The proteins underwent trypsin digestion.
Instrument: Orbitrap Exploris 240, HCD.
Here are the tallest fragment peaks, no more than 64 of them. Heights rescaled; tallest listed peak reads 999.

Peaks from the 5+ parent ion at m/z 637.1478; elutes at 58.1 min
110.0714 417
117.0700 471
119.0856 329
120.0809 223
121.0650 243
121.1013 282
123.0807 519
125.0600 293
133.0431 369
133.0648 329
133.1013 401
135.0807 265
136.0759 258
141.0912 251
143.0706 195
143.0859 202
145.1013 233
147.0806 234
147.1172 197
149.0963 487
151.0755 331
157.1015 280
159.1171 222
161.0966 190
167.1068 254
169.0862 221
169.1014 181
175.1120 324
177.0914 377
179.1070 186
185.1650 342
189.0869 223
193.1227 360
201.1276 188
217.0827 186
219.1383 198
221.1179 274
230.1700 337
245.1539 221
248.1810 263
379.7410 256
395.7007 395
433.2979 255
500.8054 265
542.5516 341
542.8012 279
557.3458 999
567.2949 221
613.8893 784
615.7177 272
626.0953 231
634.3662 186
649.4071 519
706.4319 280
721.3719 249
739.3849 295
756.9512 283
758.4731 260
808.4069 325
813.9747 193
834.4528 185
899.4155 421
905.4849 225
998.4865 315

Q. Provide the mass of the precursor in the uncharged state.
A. Neutral mass = 5 × (m/z − 1.00728) = 3180.703 Da.

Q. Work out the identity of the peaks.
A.
758.4731: y4
379.7410: y4 2+
500.8054: y6 2+
557.3458: y7 2+
613.8893: y8 2+
649.4071: y9 2+
706.4319: y10 2+
756.9512: y11 2+
813.9747: y12 2+
567.2949: b3
739.3849: b5
899.4155: b6
998.4865: b7
721.3719: b5-H2O
133.0431: immonium C(cam)
136.0759: immonium Y
230.1700: tag ion

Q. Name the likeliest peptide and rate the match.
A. (tmt)-SSYATC(cam)VLVSEENTNAIIIEPEK(tmt)R
Certainty: very strong, 99%

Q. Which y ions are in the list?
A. y4, y6, y7, y8, y9, y10, y11 and y12.